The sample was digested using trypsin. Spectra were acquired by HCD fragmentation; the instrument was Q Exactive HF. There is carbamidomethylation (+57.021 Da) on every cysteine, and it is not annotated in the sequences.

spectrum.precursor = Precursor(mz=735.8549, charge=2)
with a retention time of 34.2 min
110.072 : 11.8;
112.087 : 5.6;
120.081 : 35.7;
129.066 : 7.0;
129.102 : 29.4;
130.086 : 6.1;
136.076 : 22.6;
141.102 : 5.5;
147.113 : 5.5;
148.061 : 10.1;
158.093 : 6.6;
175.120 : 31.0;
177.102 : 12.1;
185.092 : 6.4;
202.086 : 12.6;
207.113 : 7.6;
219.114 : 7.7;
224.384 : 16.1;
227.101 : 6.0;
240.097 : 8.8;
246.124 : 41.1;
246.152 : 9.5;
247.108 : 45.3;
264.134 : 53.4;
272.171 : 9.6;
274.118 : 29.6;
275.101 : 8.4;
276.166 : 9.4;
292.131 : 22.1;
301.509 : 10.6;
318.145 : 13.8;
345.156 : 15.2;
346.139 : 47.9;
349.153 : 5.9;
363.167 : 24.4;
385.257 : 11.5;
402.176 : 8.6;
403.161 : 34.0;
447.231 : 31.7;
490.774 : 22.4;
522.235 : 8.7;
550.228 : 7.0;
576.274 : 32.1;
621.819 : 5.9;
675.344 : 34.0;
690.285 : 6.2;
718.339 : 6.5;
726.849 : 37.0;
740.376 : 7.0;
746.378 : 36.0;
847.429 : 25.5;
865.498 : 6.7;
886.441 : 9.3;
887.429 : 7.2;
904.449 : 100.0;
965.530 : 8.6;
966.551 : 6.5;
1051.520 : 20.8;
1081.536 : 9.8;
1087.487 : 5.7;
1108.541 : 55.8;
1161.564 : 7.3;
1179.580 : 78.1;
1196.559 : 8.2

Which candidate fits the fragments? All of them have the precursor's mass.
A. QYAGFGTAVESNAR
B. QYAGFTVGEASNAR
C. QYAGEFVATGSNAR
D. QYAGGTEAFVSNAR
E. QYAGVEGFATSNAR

A
Matched b and y fragment ions: 12 for A, 9 for B, 8 for C, 8 for D and 8 for E.

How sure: almost certain, 99%
Fragment assignments:
175.120,y1
447.231,y4
576.274,y5
675.344,y6
746.378,y7
847.429,y8
904.449,y9
1051.520,y10
1108.541,y11
1179.580,y12
292.131,b2
363.167,b3
158.093,y1-NH3
886.441,y9-H2O
887.429,y9-NH3
1161.564,y12-H2O
274.118,b2-H2O
275.101,b2-NH3
345.156,b3-H2O
346.139,b3-NH3
402.176,b4-H2O
403.161,b4-NH3
550.228,b5-NH3
264.134,a2
726.849,precursor-H2O^2
129.066,int. AG
112.087,imm R-NH3
120.081,imm F
136.076,imm Y